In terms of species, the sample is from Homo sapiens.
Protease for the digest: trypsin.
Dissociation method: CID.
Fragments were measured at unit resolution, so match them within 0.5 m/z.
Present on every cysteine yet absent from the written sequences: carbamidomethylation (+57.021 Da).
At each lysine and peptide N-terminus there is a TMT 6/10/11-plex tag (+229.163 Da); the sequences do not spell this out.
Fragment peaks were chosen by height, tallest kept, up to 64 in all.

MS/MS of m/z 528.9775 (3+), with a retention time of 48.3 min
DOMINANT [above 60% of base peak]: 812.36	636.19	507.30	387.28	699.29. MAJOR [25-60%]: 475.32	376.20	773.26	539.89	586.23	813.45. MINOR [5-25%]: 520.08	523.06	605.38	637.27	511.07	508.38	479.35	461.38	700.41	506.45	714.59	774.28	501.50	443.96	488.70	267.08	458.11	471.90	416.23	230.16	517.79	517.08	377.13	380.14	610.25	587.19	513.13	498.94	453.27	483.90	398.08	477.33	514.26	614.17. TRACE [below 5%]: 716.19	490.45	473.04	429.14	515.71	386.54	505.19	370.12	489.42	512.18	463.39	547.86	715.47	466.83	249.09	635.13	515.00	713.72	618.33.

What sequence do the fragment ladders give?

The precursor is at m/z 528.9775, its charge is 3+, and its neutral mass is 1583.911 Da.

Beginning at water plus a proton (19.018), read the y ions from the C-terminus:
y1 376.20: +357.18 = K(+229.16)
y2 507.30: +131.10 = M
y3 636.19: +128.89 = E
y4 773.26: +137.07 = H
Between the last y ion and the whole peptide (MH+): 811.66 = an unassigned stretch

b series from the N-terminal end, starting value H+ (1.007):
b 586.23: +585.22 = an unassigned stretch
b 699.29: +113.06 = L/I
b 812.36: +113.07 = L/I

So far the sequence reads <gap 585.22>LLHEMK, with masses in place of the unread parts. Read L as L or I.

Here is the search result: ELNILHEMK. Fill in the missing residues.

The gap of 585.22 is [TMT6plex]-ELN, calculated 585.333.
Its calculated mass is 1583.911 Da, and the precursor gives 1583.911.

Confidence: almost certain
Annotation: 376.20 -> y1+ | 377.13 -> y1+ 13C | 387.28 -> y4++ | 443.96 -> y5++ | 475.32 -> b6++ | 507.30 -> y2+ | 508.38 -> y2+ 13C | 523.06 -> precursor-H2O+++ | 539.89 -> b7++ | 586.23 -> b3+ | 587.19 -> b3+ 13C | 605.38 -> b8++ | 636.19 -> y3+ | 637.27 -> y3+ 13C | 699.29 -> b4+ | 700.41 -> b4+ 13C | 773.26 -> y4+ | 774.28 -> y4+ 13C | 812.36 -> b5+ | 813.45 -> b5+ 13C